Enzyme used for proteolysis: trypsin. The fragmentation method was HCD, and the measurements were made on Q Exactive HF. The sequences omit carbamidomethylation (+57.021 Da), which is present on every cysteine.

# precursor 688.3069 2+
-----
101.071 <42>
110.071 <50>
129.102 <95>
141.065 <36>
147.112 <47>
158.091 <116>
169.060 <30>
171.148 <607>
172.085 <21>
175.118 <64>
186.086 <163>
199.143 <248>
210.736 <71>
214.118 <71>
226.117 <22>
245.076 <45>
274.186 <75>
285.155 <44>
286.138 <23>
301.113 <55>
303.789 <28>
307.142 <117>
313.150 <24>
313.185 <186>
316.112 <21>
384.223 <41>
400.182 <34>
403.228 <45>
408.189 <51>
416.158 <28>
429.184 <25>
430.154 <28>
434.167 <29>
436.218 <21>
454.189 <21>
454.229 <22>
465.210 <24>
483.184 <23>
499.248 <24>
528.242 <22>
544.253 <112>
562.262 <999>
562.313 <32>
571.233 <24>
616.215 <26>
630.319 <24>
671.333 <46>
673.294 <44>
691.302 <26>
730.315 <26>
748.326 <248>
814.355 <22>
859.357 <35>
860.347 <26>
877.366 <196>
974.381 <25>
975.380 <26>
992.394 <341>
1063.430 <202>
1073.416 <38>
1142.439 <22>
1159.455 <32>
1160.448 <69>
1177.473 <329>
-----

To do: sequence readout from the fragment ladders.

Neutral mass 1374.599 Da (precursor m/z 688.3069, 2+).

The y series goes from the C-terminus, and its starting value is water plus a proton (19.018):
y1 147.112: +128.094 = K
y2 307.142: +160.030 = C(+57.02)
y3 408.189: +101.047 = T
y4 465.210: +57.021 = G
y5 562.262: +97.052 = P
y6 691.302: +129.040 = E
y7 748.326: +57.024 = G
y8 877.366: +129.040 = E
y9 992.394: +115.028 = D
y10 1063.430: +71.036 = A
y11 1177.473: +114.043 = N
Beyond the last y ion, up to the whole peptide (MH+): 198.13 = a mass that would fit V + V

Stepping through the b ions from the N-terminus, beginning from a proton (1.007):
b2 199.143: +198.136 = a mass that would fit V + V
b3 313.185: +114.042 = N
b4 384.223: +71.038 = A
b5 499.248: +115.025 = D
b ion 814.355: +315.107 = tentatively E + W, order unknown

Putting the steps together: [gap 198.136]NADEGEPGTCK. This is not a full sequence.

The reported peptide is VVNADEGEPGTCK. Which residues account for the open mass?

VV accounts for the 198.136 gap (calc. 198.137).
Its calculated mass is 1374.609 Da, and the precursor gives 1374.599.

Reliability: confident, 99%
Peaks accounted for:
562.262,y5
171.148,a2
992.394,y9
1177.473,y11
199.143,b2
748.326,y7
1063.430,y10
877.366,y8
313.185,b3
186.086,NA internal
307.142,y2
158.091,NA-CO internal
544.253,y5-H2O
129.102,y1-H2O
214.118,VN internal
1160.448,y11-NH3
301.113,NAD internal
408.189,y3
147.112,y1
245.076,DE internal
673.294,y6-H2O
285.155,VNA internal
384.223,b4
859.357,y8-H2O
400.182,VNAD internal
1159.455,y11-H2O
416.158,PGTC internal
430.154,NADE internal
730.315,y7-H2O
860.347,y8-NH3
691.302,y6
975.380,y9-H2O isotope
974.381,y9-H2O
465.210,y4
499.248,b5
814.355,b8
316.112,ADE internal